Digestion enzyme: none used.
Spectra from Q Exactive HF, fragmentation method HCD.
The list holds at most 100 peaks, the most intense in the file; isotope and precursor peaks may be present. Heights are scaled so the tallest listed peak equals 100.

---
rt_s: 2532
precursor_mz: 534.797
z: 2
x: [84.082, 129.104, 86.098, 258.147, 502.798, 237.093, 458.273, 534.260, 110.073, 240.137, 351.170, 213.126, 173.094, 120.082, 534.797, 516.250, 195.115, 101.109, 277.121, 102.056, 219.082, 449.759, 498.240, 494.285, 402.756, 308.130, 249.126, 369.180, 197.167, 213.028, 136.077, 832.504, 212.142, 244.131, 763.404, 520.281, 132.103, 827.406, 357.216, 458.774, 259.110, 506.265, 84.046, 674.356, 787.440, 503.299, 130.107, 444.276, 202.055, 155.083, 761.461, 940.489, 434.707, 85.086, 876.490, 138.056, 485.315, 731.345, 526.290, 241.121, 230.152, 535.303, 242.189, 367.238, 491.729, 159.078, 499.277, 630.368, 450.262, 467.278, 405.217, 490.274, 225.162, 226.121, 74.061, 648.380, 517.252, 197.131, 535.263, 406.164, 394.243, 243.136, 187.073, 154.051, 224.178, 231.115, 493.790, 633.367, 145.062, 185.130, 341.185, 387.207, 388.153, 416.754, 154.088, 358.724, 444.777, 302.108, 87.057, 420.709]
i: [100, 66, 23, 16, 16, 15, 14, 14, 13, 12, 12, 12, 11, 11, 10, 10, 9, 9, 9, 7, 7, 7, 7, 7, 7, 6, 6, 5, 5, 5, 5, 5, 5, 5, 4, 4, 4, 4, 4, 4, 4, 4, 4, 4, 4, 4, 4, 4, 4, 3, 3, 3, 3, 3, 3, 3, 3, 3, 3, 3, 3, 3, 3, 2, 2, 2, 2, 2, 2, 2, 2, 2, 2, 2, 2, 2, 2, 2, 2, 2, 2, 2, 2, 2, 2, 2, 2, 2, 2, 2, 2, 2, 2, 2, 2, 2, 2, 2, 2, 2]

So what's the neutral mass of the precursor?
The calculation (m/z − 1.00728) × 2 returns 1067.579 Da.

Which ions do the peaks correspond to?
imm. K-17 84.08
imm. L/I 86.10
precursor-64(2+) 502.80
y2 237.09
y2-64 173.09
precursor(2+) 534.80
a1 101.11
y2-18 219.08
y3 308.13
imm. Y 136.08
b7 832.50
y3-64 244.13
y7-64 763.40
y5-64 520.28
y7 827.41
b3 357.22
precursor-64(2+) M+1 503.30
b6 761.46
y8 940.49
imm. K-17 M+1 85.09
y8-64 876.49
b4 485.32
precursor-17(2+) 526.29
precursor(2+) M+1 535.30
b2 242.19
b5-18 630.37
b8(2+) 490.27
b2-17 225.16
b5 648.38
b2-18 224.18
b7(2+) 416.75

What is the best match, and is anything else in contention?
KLDKYIAM[Oxidation]A [firm]

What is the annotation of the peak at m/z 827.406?
Ion y7 is the peak at m/z 827.406: the last 7 residues (DKYIAMA), charge 1+.

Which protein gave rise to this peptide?
REST corepressor 2 (RCOR2, Q8IZ40), residues 88 to 96.